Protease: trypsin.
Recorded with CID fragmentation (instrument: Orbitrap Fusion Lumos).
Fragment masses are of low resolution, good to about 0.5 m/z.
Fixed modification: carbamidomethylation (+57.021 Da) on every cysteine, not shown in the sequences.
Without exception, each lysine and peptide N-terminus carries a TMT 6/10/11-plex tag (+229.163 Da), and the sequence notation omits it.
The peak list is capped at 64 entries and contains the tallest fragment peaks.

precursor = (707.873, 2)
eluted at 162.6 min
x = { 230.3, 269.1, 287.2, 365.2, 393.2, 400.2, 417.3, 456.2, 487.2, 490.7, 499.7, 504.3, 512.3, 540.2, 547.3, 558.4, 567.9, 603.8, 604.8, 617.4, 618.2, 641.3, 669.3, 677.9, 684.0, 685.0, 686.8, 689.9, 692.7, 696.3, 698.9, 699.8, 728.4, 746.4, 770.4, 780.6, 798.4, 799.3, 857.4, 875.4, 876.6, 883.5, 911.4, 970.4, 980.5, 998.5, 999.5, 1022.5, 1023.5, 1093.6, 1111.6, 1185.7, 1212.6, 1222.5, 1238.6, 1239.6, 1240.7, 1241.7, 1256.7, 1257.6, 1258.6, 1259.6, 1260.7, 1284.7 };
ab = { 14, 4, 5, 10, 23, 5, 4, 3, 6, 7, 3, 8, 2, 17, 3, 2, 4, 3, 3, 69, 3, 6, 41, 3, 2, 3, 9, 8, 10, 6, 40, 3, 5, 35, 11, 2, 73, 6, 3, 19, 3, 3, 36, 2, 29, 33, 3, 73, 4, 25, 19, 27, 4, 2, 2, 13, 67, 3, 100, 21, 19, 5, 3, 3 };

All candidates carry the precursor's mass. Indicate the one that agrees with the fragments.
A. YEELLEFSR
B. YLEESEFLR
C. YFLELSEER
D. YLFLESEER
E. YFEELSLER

Answer: E
Ion matches (b and y): 3 for A, 5 for B, 6 for C, 4 for D and 14 for E.

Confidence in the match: firm, 99%
Interpreted peaks:
y8	1022.5
b4	798.4
y5	617.4
b8	1240.7
b3	669.3
parent-H2O^2	698.9
b5	911.4
y6	746.4
b6	998.5
b6-H2O	980.5
b7-H2O	1093.6
b1	393.2
y7	875.4
b7	1111.6
b2	540.2
a4	770.4
a1	365.2
y4	504.3
b4 iso1	799.3
a3	641.3
y4-NH3	487.2
y6-H2O	728.4
y3-NH3	400.2
y2-NH3	287.2
y8 iso1	1023.5
y3	417.3
b8 iso1	1241.7
a5	883.5
y7 iso1	876.6
y7-H2O	857.4
b6 iso1	999.5
a2	512.3
b8-H2O	1222.5